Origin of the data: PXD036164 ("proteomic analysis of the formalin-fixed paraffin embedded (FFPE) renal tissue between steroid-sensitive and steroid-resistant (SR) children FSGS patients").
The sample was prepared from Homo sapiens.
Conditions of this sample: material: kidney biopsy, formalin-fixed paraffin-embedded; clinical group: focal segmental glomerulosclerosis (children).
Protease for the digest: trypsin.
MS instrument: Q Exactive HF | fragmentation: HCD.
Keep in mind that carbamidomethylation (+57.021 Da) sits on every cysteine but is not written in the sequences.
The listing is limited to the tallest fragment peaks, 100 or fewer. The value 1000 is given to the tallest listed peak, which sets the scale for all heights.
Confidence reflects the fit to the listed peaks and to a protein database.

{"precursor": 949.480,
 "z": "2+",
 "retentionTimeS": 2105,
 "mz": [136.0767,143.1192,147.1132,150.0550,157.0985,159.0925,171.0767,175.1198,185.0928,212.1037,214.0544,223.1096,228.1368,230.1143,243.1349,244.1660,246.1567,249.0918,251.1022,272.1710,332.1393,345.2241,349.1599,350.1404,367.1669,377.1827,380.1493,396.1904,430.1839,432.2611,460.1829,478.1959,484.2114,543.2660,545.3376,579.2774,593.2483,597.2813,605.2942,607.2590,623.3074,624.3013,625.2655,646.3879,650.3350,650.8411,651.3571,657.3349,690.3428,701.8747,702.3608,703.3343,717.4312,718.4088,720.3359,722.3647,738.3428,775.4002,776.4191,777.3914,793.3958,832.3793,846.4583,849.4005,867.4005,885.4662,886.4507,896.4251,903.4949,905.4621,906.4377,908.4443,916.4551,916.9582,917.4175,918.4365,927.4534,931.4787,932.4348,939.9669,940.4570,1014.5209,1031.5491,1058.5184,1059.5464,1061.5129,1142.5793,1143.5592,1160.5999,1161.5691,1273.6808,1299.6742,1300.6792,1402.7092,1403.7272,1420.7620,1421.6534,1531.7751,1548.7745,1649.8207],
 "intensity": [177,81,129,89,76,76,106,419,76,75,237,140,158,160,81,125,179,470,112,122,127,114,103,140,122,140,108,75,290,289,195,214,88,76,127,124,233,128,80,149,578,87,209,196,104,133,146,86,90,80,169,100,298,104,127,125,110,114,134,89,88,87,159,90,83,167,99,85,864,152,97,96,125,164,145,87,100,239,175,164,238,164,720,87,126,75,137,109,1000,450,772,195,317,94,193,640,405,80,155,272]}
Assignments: y1 (175.1198); y2 (246.1567); y3 (345.2241); y4 (432.2611); y5 (545.3376); y6 (646.3879); y7 (717.4312); y8 (846.4583); y9 (903.4949); y10 (1031.5491); y11 (1160.5999); y12 (1273.6808); y13 (1420.7620); y14 (1548.7745); y15 (1649.8207); b2 (249.0918); b3 (350.1404); b4 (478.1959); b5 (625.2655); b6 (738.3428); b7 (867.4005); y9-H2O (885.4662); y9-NH3 (886.4507); y10-NH3 (1014.5209); y11-H2O (1142.5793); y11-NH3 (1143.5592); y13-H2O (1402.7092); y13-NH3 (1403.7272); y13-H2O++ (701.8747); y13-NH3++ (702.3608); y14-NH3 (1531.7751); b2-CH4SO (185.0928); b4-H2O (460.1829); b5-H2O (607.2590); b6-H2O (720.3359); p-H2O++ (940.4570); int TQ-H2O (212.1037); int TQ (230.1143); int LE (243.1349); int TQF (377.1827)
Match: TM(+15.99)TQFLEQGEATLSVAR
Estimated probability: 99%
Calculated monoisotopic mass: 1896.9251 Da | Intensity explained: 54% | Cleavages seen: 15 of 16 | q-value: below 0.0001 | Neutral mass: 1896.945 Da | Stretches of unproven order: T1-M2